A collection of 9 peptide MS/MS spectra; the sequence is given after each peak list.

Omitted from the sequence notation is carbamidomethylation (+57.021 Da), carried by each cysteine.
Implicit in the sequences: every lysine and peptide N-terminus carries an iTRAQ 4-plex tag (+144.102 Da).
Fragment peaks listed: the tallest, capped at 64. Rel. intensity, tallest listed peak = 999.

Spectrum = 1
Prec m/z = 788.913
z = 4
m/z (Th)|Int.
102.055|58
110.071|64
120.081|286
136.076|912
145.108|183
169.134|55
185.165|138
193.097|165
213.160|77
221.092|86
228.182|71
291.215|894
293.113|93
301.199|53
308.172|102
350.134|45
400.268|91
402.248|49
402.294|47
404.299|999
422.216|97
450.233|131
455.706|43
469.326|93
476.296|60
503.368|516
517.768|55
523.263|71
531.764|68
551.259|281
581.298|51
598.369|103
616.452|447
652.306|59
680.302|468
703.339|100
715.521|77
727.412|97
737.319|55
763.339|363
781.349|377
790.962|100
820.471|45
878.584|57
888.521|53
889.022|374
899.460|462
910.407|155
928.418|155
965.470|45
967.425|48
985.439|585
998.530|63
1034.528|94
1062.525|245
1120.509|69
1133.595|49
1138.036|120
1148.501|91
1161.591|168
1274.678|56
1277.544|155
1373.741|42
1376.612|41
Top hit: YNEETFGYEVPVKEEGDYVLVLK
ID confidence: secure
Could also be: n/a
Monoisotopic mass: 3151.6331 Da; Explained intensity: 80%; Organism: Mus musculus
Ions assigned: 102.055 is imm(E); 120.081 is imm(F); 136.076 is imm(Y); 145.108 is whole tag; 185.165 is VL-28 internal; 193.097 is GY-28 internal; 213.160 is VL internal; 221.092 is GY internal; 291.215 is y1; 293.113 is YE internal; 308.172 is b1; 350.134 is GYE internal; 402.248 is KE internal; 404.299 is y2; 422.216 is b2; 469.326 is PVK internal; 503.368 is y3; 523.263 is a3; 551.259 is b3; 598.369 is PVKE internal; 616.452 is y4; 652.306 is a4; 680.302 is b4; 715.521 is y5; 727.412 is PVKEE internal; 763.339 is b5-18; 781.349 is b5; 790.962 is y11^2; 878.584 is y6; 889.022 is y13^2; 910.407 is b6-18; 928.418 is b6; 967.425 is b7-18; 985.439 is b7; 1120.509 is a8; 1138.036 is b17^2; 1148.501 is b8; 1277.544 is b9; 1376.612 is b10

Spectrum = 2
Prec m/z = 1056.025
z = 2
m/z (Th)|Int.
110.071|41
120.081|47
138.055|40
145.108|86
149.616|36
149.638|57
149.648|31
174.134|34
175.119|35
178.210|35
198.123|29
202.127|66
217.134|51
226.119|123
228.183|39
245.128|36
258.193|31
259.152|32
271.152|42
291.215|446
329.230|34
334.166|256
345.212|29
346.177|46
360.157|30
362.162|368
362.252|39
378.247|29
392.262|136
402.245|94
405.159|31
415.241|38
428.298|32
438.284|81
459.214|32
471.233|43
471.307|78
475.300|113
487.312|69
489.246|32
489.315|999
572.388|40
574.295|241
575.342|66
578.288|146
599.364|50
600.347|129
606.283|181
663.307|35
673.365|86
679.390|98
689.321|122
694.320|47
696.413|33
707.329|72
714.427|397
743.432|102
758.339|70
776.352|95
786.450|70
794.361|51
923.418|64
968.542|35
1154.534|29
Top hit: GCPFTSFNVQDPQPTK
ID confidence: secure
Could also be: n/a
Monoisotopic mass: 2110.0397 Da; Explained intensity: 68%; Organism: Mus musculus
Ions assigned: 120.081 is imm(F); 145.108 is whole tag; 174.134 is a1; 198.123 is PQ-28 internal; 217.134 is PF-28 internal; 226.119 is PQ internal; 245.128 is PF internal; 291.215 is y1; 334.166 is a2; 346.177 is PFT internal; 362.162 is b2; 392.262 is y2; 405.159 is CPF internal; 459.214 is b3; 471.307 is y3-18; 489.246 is FNVQ internal; 489.315 is y3; 578.288 is a4; 599.364 is y4-18; 600.347 is y4-17; 606.283 is b4; 689.321 is b5-18; 694.320 is PFTSFN internal; 696.413 is y5-18; 707.329 is b5; 714.427 is y5; 776.352 is b6-18; 794.361 is b6; 923.418 is b7-18; 1154.534 is b9

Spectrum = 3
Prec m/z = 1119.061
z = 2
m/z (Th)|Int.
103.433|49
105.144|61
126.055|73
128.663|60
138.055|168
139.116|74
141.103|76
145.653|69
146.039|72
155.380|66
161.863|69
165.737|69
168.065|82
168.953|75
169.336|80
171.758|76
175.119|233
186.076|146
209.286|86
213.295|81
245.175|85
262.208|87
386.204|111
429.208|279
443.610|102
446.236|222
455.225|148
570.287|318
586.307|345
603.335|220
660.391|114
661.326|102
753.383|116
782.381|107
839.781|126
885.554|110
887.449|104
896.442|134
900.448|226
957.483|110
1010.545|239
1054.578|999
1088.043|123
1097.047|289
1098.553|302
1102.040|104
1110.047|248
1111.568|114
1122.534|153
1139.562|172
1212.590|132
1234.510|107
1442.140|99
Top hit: GASSRPTSHNPTPAASQPSSR
ID confidence: probable
Could also be: n/a
Monoisotopic mass: 2236.1067 Da; Explained intensity: 46%; Organism: Mus musculus
Ions assigned: 175.119 is y1; 245.175 is a2; 429.208 is y4-17; 446.236 is y4; 455.225 is PAASQ internal; 570.287 is b10^2; 586.307 is b5-17; 603.335 is b5; 661.326 is y6; 753.383 is b14^2; 887.449 is b17-18^2; 896.442 is b17^2; 900.448 is y9; 1098.553 is y11; 1110.047 is p-18^2; 1111.568 is a10; 1122.534 is b10-17; 1139.562 is b10; 1212.590 is y12

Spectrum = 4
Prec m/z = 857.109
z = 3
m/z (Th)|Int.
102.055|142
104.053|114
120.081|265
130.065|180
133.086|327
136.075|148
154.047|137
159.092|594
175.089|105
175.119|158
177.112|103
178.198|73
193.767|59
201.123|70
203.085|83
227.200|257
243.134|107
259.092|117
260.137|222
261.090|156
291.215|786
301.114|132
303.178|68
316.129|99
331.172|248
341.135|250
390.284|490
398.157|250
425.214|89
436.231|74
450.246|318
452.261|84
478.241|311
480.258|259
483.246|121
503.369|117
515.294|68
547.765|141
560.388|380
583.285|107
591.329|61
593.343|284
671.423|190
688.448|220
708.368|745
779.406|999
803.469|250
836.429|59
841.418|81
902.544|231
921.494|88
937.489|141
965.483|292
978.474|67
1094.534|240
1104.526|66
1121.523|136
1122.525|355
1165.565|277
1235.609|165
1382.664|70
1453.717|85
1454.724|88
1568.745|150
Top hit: STFLDAWEAMEELVDQGLVK
ID confidence: secure
Could also be: n/a
Monoisotopic mass: 2568.3025 Da; Explained intensity: 60%; Organism: Mus musculus
Ions assigned: 102.055 is imm(E); 104.053 is imm(M); 120.081 is imm(F); 159.092 is imm(W); 175.089 is AM-28 internal; 203.085 is AM internal; 243.134 is EL internal; 259.092 is EE internal; 261.090 is ME internal; 291.215 is y1; 301.114 is DQG internal; 316.129 is WE internal; 390.284 is y2; 452.261 is a3; 480.258 is b3; 503.369 is y3; 560.388 is y4; 593.343 is b4; 671.423 is y5-17; 688.448 is y5; 708.368 is b5; 779.406 is b6; 803.469 is y6; 902.544 is y7; 937.489 is a7; 965.483 is b7; 1094.534 is b8; 1165.565 is b9

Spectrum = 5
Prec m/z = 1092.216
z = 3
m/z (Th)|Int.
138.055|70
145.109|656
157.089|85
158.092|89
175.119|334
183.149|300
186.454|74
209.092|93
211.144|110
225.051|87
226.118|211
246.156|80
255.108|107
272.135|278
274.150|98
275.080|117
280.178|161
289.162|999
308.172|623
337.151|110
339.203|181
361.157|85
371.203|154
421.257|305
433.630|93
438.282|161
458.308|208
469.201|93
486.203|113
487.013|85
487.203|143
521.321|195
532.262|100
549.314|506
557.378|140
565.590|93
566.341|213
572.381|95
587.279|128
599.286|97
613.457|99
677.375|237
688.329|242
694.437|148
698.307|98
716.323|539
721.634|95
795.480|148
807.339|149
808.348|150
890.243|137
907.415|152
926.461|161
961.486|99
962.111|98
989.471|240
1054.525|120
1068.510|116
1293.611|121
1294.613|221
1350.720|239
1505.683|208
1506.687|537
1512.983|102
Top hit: EPPFTSGEPIQPQENEPLCNATHVGILR
ID confidence: probable
Could also be: n/a
Monoisotopic mass: 3273.6210 Da; Explained intensity: 23%; Organism: Mus musculus
Ions assigned: 145.109 is whole tag; 158.092 is y1-17; 175.119 is y1; 246.156 is a1; 274.150 is b1; 339.203 is y6-17^2; 371.203 is b2; 458.308 is y4; 557.378 is y5; 694.437 is y6; 795.480 is y7; 989.471 is b8; 1068.510 is b9-18; 1350.720 is y12

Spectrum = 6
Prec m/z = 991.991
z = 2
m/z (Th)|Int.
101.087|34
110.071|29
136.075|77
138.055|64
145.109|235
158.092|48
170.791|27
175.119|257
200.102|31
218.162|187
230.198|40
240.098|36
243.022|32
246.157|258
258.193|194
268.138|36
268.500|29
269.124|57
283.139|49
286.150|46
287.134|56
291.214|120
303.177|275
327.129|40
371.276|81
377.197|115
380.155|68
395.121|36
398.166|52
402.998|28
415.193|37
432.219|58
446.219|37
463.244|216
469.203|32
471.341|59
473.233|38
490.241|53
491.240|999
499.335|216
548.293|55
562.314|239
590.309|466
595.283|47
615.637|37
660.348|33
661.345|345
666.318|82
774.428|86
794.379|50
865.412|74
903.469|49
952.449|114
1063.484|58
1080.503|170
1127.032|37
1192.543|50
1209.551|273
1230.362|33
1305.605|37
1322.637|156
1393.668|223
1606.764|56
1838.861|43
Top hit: TMNVAIEQSAQAYEQR
ID confidence: secure
Could also be: n/a
Monoisotopic mass: 1981.9649 Da; Explained intensity: 77%; Organism: Mus musculus
Ions assigned: 136.075 is imm(Y); 145.109 is whole tag; 158.092 is y1-17; 175.119 is y1; 200.102 is AQ internal; 218.162 is a1; 246.157 is b1; 269.124 is QSA-18 internal; 286.150 is y2-17; 287.134 is QSA internal; 303.177 is y2; 377.197 is b2; 415.193 is y3-17; 432.219 is y3; 463.244 is a3; 473.233 is b3-18; 491.240 is b3; 562.314 is a4; 590.309 is b4; 595.283 is y4; 661.345 is b5; 666.318 is y5; 774.428 is b6; 794.379 is y6; 865.412 is y7; 903.469 is b7; 952.449 is y8; 1063.484 is y9-17; 1080.503 is y9; 1209.551 is y10; 1305.605 is y11-17; 1322.637 is y11; 1393.668 is y12; 1606.764 is y14

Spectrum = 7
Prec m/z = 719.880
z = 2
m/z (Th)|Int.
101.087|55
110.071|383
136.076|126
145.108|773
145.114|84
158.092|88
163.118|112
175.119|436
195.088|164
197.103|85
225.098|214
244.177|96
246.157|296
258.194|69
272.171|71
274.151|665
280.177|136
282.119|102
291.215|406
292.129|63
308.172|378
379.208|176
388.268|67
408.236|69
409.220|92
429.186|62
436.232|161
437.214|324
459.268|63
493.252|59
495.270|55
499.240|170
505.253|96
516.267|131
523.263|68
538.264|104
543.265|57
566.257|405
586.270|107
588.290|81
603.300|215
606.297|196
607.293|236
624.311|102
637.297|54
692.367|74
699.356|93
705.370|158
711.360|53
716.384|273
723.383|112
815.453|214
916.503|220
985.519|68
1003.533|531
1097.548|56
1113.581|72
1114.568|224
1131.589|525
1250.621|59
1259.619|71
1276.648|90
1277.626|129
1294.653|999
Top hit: YQSTVISHGFR
ID confidence: secure
Could also be: n/a
Monoisotopic mass: 1437.7486 Da; Explained intensity: 58%; Organism: Mus musculus
Ions assigned: 110.071 is imm(H); 136.076 is imm(Y); 145.108 is whole tag; 158.092 is y1-17; 175.119 is y1; 195.088 is HG internal; 197.103 is SH-28 internal; 225.098 is SH internal; 280.177 is a1; 282.119 is SHG internal; 308.172 is b1; 379.208 is y3; 429.186 is SHGF internal; 436.232 is b2; 495.270 is a3; 499.240 is y4-17; 505.253 is b3-18; 516.267 is y4; 523.263 is b3; 586.270 is y5-17; 603.300 is y5; 606.297 is b4-18; 624.311 is b4; 699.356 is y6-17; 705.370 is b5-18; 716.384 is y6; 723.383 is b5; 815.453 is y7; 916.503 is y8; 985.519 is y9-18; 1003.533 is y9; 1113.581 is y10-18; 1114.568 is y10-17; 1131.589 is y10

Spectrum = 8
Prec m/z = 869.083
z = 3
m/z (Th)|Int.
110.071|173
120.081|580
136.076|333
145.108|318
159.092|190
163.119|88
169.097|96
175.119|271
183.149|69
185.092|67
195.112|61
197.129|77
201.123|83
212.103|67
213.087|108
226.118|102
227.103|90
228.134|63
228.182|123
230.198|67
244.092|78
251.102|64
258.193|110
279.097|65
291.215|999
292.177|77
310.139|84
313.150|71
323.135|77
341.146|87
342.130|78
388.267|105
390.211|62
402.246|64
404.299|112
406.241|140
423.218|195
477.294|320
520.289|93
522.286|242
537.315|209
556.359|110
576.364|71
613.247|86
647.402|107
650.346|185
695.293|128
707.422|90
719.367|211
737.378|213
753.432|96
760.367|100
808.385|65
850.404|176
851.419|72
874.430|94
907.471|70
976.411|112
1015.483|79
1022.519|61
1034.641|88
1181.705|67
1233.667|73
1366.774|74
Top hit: FMVQSMFAPPDTSDMEAVWK
ID confidence: secure
Could also be: n/a
Monoisotopic mass: 2604.2306 Da; Explained intensity: 54%; Organism: Mus musculus
Ions assigned: 120.081 is imm(F); 145.108 is whole tag; 159.092 is imm(W); 169.097 is AP internal; 185.092 is PD-28 internal; 195.112 is PP internal; 213.087 is PD internal; 228.134 is VQ internal; 291.215 is y1; 292.177 is b1; 310.139 is PPD internal; 423.218 is b2; 477.294 is y2; 522.286 is b3; 576.364 is y3; 613.247 is PPDTSD internal; 647.402 is y4; 650.346 is b4; 719.367 is b5-18; 737.378 is b5; 760.367 is y12^2; 850.404 is b6-18; 907.471 is y6; 1015.483 is b7; 1022.519 is y7

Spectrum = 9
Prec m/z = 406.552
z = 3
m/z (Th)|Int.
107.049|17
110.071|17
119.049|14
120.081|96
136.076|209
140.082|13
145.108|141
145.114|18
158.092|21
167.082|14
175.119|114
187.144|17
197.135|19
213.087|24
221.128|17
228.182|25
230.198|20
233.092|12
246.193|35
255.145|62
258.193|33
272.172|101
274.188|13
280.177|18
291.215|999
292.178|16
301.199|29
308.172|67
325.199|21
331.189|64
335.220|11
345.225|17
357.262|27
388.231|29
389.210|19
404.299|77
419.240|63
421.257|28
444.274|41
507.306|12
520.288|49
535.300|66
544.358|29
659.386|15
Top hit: YINYTFPR
ID confidence: secure
Could also be: n/a
Monoisotopic mass: 1216.6362 Da; Explained intensity: 38%; Organism: Mus musculus
Ions assigned: 120.081 is imm(F); 136.076 is imm(Y); 145.108 is whole tag; 158.092 is y1-17; 175.119 is y1; 255.145 is y2-17; 272.172 is y2; 280.177 is a1; 308.172 is b1; 419.240 is y3; 421.257 is b2; 507.306 is a3; 520.288 is y4; 535.300 is b3

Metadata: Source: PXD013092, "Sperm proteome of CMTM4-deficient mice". Derived from Mus musculus. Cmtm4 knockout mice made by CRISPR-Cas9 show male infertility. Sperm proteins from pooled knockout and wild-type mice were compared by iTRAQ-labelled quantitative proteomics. Conditions of this sample: material: sperm; itraq mix: Cmtm4 knockout and wild type. The digesting enzyme was trypsin. The instrument used was Q Exactive.